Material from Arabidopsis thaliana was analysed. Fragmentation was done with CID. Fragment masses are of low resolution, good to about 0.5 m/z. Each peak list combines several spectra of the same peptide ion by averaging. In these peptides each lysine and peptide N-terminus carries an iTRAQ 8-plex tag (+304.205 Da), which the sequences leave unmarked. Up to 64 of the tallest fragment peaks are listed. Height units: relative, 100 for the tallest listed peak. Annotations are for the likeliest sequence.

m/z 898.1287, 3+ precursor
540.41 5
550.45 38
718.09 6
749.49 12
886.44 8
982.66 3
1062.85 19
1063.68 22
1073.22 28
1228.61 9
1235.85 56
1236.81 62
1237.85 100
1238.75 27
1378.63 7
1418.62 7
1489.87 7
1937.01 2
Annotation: 550.45 = y2, 886.44 = y12^2, 749.49 = b4, 1236.81 = b9, 718.09 = b11-H2O^2, 1062.85 = b16-H2O^2
Likeliest peptide: SFPLDGNNSTDFIEDWVK
Conf.: tentative